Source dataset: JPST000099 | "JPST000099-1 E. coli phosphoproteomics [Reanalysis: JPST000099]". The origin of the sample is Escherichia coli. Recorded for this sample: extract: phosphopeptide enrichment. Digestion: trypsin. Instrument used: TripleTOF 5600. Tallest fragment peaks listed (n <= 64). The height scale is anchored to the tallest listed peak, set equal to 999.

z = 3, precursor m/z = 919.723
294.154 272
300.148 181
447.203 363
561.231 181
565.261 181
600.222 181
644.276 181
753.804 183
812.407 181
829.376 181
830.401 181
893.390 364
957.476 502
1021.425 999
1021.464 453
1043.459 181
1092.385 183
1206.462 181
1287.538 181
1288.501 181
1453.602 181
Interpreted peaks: 294.15 -> y2, 447.20 -> y8^2, 565.26 -> y5, 893.39 -> y8, 1021.43 -> y10, 1206.46 -> b11, 1287.54 -> b12-H2O, 1288.50 -> b12-NH3
Proposed peptide: NVGSFDNNDENVGSGMVGAPAC(+57.02)GDVM(+15.99)K
P(correct): 60%
Lower-ranked matches: another sequence or form, 40%